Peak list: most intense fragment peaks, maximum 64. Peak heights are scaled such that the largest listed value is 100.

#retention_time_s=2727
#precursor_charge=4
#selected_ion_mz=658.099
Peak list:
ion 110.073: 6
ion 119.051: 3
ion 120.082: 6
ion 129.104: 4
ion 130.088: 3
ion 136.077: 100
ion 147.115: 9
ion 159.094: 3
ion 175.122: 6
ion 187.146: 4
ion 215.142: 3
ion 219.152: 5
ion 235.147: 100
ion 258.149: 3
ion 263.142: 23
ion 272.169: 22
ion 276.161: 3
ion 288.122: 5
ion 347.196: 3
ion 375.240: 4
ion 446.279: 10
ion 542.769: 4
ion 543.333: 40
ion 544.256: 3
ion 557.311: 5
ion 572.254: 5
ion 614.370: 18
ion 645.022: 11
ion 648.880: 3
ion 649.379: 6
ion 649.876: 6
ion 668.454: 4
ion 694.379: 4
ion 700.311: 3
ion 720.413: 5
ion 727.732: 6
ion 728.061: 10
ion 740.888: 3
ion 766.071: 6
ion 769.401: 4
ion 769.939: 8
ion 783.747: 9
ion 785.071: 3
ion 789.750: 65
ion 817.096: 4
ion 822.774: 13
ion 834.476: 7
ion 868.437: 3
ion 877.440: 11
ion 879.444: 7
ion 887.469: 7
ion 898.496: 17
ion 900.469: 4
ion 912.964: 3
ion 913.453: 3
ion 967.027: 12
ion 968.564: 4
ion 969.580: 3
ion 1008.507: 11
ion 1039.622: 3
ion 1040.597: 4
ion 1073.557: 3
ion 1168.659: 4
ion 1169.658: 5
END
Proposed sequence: YVADTFHQEVRPISVGTDAPASIR
Confidence: 99%
Next best: n/a
Intensity explained: 77%; Backbone bonds with an ion: 16 of 23; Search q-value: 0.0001; Measured neutral mass: 2628.367 Da; Stretches of unproven order: T5-F6, R11-V15, T17-D18, S22-I23
Fragment ions:
mz,ion
175.12,y1
375.24,y3
446.28,y4
543.33,y5
272.17,y5^2+
614.37,y6
887.47,y9
720.41,y14^2+
769.94,y15^2+
834.48,y16^2+
898.50,y17^2+
967.03,y18^2+
645.02,y18^3+
727.73,y20^3+
766.07,y21^3+
789.75,y22^3+
822.77,y23^3+
263.14,b2
900.47,b16^2+
1008.51,b18^2+
235.15,a2
258.15,internal VGT
288.12,internal ADT
110.07,imm. H
120.08,imm. F
136.08,imm. Y
728.06,y20^3+ iso1
Likely also present: RLILTAWNAEK, charge 2, m/z 657.89; its peaks: y1 147.12, y2 276.16, y3 347.20, b6 668.45, b9 1039.62, b10 1168.66

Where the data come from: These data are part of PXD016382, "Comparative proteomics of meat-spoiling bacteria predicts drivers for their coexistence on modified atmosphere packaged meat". Conditions of this sample: material: bacterial cells; medium: meat simulation medium; time: exponential growth phase. Proteins were proteolysed with trypsin. Data were collected with HCD fragmentation on Q Exactive HF-X.